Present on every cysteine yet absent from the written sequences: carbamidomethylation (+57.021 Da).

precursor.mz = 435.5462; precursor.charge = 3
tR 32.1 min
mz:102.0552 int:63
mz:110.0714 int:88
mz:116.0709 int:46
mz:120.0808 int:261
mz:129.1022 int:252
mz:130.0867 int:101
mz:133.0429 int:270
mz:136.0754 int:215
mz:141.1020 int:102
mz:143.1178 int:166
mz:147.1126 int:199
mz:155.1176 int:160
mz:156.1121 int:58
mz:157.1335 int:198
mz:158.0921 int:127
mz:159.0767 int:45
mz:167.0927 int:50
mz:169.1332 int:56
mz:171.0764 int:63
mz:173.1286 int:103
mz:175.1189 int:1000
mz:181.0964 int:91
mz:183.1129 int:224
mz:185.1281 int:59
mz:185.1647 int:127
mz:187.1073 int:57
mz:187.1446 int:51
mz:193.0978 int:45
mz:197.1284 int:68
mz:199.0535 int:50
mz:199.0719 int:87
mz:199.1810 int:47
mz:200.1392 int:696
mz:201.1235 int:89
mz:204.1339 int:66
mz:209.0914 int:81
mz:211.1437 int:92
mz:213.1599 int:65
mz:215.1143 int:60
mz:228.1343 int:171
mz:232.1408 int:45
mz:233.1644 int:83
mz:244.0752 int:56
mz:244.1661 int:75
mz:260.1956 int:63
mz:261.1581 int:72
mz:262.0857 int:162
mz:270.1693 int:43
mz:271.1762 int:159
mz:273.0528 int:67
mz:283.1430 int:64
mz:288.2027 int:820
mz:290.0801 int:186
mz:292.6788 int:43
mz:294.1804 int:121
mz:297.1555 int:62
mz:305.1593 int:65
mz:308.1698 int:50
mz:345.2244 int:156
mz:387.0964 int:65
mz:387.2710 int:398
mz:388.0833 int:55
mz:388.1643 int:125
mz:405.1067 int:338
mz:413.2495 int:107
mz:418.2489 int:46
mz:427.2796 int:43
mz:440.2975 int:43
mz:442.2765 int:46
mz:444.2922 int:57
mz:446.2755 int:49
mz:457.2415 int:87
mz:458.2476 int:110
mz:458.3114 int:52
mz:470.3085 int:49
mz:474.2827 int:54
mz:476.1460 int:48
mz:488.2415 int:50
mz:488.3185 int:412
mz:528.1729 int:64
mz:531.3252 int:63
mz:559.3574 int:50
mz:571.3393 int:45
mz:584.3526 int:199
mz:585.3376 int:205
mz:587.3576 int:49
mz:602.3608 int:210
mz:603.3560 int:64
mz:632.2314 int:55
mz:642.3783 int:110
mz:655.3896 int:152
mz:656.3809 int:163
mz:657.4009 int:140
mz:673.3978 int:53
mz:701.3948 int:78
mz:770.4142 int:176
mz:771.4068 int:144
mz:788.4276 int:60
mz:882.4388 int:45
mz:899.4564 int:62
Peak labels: 175.1189 y1 +R; 288.2027 y2 +L; 387.2710 y3 +V; 488.3185 y4 +T; 602.3608 y5 +N; 673.3978 y6 +A; 788.4276 y7 +D; 228.1343 b2 +NL; 388.1643 b3 +C; 632.2314 b5 +ED; 158.0921 y1-NH3; 271.1762 y2-NH3; 470.3085 y4-H2O; 584.3526 y5-H2O; 585.3376 y5-NH3; 292.6788 y5-H2O++; 655.3896 y6-H2O; 770.4142 y7-H2O; 899.4564 y8-H2O; 200.1392 a2; 173.1286 int. TV-CO; 183.1129 int. TV-H2O; 185.1647 int. VL-CO; 201.1235 int. TV; 213.1599 int. VL; 262.0857 int. CE-CO; 290.0801 int. CE; 387.0964 int. CED-H2O; 405.1067 int. CED; 476.1460 int. CEDA; 102.0552 Imm-E; 133.0429 Imm-C(cam)
Call: NLCEDANTVLR, near certain, 99%
Mods: only the fixed ones
Molecular formula: C52H89N17O20S
Theoretical neutral mass: 1303.6190 Da
Precursor error: -1.7 ppm
Share of listed intensity explained: 55%
Backbone bonds with an ion: 9 of 10
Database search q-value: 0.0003
Taxon: Equus caballus
Residues whose order the peaks leave open: N1-L2

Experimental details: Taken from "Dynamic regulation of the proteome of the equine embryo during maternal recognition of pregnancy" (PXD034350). In terms of species, the sample is from Equus caballus. The protease used was trypsin. Fragment spectra were generated by HCD and measured on Q Exactive HF.